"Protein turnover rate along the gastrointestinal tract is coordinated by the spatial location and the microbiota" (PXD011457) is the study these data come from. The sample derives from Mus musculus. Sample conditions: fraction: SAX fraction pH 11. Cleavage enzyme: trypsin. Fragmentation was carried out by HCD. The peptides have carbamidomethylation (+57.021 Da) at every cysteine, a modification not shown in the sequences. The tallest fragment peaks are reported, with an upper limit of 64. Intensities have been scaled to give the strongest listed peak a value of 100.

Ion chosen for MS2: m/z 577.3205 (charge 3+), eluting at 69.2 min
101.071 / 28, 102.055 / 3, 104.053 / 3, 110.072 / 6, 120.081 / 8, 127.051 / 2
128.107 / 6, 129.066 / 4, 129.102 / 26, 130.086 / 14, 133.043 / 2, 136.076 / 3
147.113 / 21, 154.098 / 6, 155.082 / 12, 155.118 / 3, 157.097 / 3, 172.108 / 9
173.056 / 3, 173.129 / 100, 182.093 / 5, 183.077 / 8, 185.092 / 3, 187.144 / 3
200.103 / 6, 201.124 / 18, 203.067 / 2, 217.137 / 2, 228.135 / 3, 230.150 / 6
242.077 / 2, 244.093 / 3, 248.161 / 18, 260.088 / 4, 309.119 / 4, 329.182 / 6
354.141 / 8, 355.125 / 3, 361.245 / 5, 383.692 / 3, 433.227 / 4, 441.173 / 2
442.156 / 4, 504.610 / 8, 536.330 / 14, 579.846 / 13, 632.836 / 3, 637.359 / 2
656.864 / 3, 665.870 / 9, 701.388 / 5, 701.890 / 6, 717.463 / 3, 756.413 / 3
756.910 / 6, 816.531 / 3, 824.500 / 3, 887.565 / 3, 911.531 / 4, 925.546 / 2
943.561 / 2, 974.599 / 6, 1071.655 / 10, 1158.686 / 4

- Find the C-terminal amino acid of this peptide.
  Lysine (K).

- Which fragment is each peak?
  101.071 → immonium Q
129.066 → internal AG
129.102 → y1-H2O
130.086 → y1-NH3
147.113 → y1
157.097 → internal SP-CO
172.108 → internal QA-CO
173.056 → internal GD
173.129 → a2
185.092 → internal SP
200.103 → internal QA
201.124 → b2
203.067 → internal DS
228.135 → internal VQ
230.150 → y2-H2O
242.077 → internal GDS-H2O
244.093 → internal AGD
248.161 → y2
260.088 → internal GDS
329.182 → b3
361.245 → y3
536.330 → y10^2
579.846 → y11^2
637.359 → y12^2
656.864 → y13-H2O^2
665.870 → y13^2
701.388 → y14^2
701.890 → y14^2 M+1
717.463 → y6
756.413 → y15-H2O^2
756.910 → y15-NH3^2
816.531 → y7
887.565 → y8
974.599 → y9
1071.655 → y10
1158.686 → y11

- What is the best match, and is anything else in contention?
  1. TVQAGDSPSAVRSILTK (firm)

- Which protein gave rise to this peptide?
  Cadherin-related family member 5 (Cdhr5, Q8VHF2), residues 747 to 763.

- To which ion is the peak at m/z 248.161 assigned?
  That's y2 at m/z 248.161, in other words the last 2 residues (TK), charge 1+.